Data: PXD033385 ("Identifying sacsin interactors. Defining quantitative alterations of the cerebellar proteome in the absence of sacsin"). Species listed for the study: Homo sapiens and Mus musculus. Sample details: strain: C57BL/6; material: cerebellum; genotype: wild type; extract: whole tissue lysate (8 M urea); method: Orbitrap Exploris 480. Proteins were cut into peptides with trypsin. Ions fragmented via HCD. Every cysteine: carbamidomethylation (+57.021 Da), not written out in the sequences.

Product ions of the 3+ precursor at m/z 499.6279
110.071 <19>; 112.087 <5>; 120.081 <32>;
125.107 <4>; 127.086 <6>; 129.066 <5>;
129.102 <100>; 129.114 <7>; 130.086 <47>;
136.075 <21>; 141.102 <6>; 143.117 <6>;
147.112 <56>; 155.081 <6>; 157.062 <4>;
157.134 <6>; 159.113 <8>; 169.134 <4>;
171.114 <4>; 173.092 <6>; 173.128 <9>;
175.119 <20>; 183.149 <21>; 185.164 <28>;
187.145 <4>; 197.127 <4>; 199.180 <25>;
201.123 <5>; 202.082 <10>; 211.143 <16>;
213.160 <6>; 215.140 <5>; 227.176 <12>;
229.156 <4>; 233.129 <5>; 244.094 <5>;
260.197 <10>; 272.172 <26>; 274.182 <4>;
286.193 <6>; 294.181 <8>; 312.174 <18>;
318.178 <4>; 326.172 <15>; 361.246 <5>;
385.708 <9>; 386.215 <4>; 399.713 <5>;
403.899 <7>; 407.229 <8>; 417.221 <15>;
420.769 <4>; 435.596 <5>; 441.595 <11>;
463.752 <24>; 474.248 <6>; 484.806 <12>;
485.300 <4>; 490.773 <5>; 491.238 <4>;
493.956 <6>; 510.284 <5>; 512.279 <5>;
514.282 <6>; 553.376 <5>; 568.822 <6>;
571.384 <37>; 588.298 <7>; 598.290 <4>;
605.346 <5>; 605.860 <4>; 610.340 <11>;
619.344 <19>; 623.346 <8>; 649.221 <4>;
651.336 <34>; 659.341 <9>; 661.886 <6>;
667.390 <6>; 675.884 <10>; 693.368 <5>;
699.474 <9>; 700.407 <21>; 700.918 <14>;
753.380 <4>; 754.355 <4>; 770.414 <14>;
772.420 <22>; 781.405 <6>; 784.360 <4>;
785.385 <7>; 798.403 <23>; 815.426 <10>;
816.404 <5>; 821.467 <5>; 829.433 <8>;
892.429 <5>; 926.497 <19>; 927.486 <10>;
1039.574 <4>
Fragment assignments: 147.112 (y1); 260.197 (y2); 361.246 (y3); 571.384 (y5); 286.193 (y5(2+)); 699.474 (y6); 700.407 (y11(2+)); 417.221 (b3); 514.282 (b4); 651.336 (b5); 326.172 (b5(2+)); 798.403 (b6); 399.713 (b6(2+)); 926.497 (b7); 463.752 (b7(2+)); 512.279 (b8(2+)); 568.822 (b9(2+)); 619.344 (b10(2+)); 675.884 (b11(2+)); 129.102 (y1-H2O); 130.086 (y1-NH3); 229.156 (y4-NH3(2+)); 553.376 (y5-H2O); 610.340 (b10-H2O(2+)); 233.129 (a2); 493.956 (prec-NH3(3+)); 183.149 (int(PL-CO)); 187.145 (int(LT-CO)); 197.127 (int(LT-H2O)); 211.143 (int(PL)); 215.140 (int(LT)); 510.284 (int(PHFK)); 110.071 (imm H); 112.087 (imm R-NH3); 120.081 (imm F); 129.114 (imm R); 136.075 (imm Y)
Peptide candidates:
* PYRPHFKPLTIK	0.99
Calculated mass: 1495.8664 Da
Precursor mass error: -3.0 ppm
Intensity explained: 56%
Bonds covered: 10 of 11
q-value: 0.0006
Observed mass: 1495.862 Da